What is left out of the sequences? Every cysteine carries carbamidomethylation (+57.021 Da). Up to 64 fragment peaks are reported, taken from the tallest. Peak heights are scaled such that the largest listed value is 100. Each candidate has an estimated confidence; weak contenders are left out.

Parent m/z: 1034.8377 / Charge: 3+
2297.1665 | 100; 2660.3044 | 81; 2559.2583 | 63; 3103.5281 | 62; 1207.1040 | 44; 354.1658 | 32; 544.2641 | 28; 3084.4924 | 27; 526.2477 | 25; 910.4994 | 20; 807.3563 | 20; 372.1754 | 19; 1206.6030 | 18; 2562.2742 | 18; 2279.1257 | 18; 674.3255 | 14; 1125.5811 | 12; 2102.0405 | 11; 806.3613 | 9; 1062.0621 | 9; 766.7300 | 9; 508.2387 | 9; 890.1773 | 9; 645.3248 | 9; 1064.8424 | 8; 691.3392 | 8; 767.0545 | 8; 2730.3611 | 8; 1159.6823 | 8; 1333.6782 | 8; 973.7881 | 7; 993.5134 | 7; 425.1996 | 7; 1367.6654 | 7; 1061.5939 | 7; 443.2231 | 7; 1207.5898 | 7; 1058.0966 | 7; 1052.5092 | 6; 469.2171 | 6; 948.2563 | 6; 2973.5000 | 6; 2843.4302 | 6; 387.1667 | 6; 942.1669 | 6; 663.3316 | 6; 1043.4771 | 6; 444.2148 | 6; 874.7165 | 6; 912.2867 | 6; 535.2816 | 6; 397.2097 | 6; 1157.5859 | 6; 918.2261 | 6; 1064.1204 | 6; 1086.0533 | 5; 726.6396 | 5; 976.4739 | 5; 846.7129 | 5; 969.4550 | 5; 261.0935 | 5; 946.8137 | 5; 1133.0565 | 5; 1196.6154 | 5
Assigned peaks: y7 = 910.4994; y10 +GSA = 1125.5811; y11 +A = 1196.6154; y18^2+ = 993.5134; y21 +PVD = 2297.1665; y22^2+ +D = 1206.6030; y23 +F = 2559.2583; y24 +T = 2660.3044; y27 +ELA = 2973.5000; b3 +EEL = 372.1754; b4 +A = 443.2231; b5 +T = 544.2641; b6 +F = 691.3392; b7 +D = 806.3613; y10-CH4SO = 1061.5939; y21-H2O = 2279.1257; b3-H2O = 354.1658; b4-H2O = 425.1996; b5-H2O = 526.2477; y22^2+ 13C = 1207.1040
Interpretation: EELATFDPVDNIVFNMAAGSAPM[Oxidation]QLHLR - strong
Molecular formula: C136H212N36O43S2
Calculated monoisotopic mass: 3101.4950 Da
Bond coverage: 10 of 27
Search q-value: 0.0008
Source protein: Apolipoprotein M (APOM, O95445)
Position in protein: 58-85
Observed mass: 3101.491 Da
Order taken from the database: E2-L3, P8-D10, N11-A17, G19-A21, P22-R28

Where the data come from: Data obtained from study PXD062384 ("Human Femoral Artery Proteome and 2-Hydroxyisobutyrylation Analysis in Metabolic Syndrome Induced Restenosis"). Organism of origin: Homo sapiens. The proteins had been digested by trypsin. What were the spectra measured on? timsTOF Pro. Fragment m/z values are singly charged equivalents where a charge could be assigned, and as recorded otherwise.